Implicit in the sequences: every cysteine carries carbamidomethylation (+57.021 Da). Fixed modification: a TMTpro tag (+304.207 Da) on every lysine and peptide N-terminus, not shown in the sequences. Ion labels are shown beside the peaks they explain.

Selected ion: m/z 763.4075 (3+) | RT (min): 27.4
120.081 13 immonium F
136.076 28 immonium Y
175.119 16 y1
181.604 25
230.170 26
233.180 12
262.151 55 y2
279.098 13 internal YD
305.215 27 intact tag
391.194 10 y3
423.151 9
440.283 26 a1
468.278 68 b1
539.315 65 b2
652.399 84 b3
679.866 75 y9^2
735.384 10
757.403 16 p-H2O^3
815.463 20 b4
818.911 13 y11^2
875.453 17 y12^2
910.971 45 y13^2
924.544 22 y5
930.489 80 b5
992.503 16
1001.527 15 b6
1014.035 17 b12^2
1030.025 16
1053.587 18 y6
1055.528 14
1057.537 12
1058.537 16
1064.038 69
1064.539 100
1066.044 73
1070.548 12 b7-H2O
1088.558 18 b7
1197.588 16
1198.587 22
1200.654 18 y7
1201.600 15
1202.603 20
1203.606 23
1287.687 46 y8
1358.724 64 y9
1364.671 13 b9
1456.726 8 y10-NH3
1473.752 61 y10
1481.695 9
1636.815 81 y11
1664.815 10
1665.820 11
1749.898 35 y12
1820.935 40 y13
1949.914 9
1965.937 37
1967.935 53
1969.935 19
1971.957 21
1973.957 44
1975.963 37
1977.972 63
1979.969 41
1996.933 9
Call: YALYDASFETKESR
How sure: very high
Also possible: n/a
Mods: only the fixed ones | Calculated mass: 2287.1982 Da | Precursor error: +1.1 ppm | Species: Mus musculus | Order not shown by the fragments: T10-K11

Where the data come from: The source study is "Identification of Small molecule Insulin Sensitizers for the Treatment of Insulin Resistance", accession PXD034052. The sample was prepared from Mus musculus. Sample details: multiplex: pooled TMTpro-16plex channels of mixed experimental conditions. Cleaved with trypsin. Run on Orbitrap Eclipse, fragmented with HCD.